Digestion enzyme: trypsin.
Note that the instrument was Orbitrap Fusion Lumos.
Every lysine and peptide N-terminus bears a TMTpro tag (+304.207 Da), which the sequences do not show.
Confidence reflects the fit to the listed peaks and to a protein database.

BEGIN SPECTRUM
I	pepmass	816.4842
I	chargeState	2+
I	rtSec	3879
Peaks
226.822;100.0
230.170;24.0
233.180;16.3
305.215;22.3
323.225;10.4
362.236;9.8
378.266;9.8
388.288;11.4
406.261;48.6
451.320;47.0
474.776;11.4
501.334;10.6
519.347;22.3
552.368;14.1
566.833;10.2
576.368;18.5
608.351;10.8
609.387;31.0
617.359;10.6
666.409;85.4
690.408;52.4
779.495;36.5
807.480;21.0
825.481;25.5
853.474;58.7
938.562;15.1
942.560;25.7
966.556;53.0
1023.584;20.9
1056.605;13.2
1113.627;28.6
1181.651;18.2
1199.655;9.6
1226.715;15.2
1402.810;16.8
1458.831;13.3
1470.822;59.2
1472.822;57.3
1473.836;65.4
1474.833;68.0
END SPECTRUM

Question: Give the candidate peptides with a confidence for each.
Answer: TLGNYLGGTK
Confidence: 99%

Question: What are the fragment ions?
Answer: y1 +K 451.320, y2 +T 552.368, y3 +G 609.387, y4 +G 666.409, y5 +L 779.495, y6 +Y 942.560, y7 +N 1056.605, y8 +G 1113.627, y9 +L 1226.715, b1 +T 406.261, b2 +L 519.347, b3 +G 576.368, b4 +N 690.408, b5 +Y 853.474, b6 +L 966.556, b7 +G 1023.584, b9 +GT 1181.651, b2-H2O 501.334, a1 378.266, a5 825.481, a6 938.562, precursor-H2O^2+ 807.480, whole tag 305.215

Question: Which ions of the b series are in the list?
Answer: b1, b2, b3, b4, b5, b6, b7 and b9.

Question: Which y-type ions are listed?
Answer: y1, y2, y3, y4, y5, y6, y7, y8 and y9.

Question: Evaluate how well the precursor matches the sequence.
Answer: Error -0.1 ppm vs. calculated m/z 816.4843.

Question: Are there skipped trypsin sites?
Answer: None.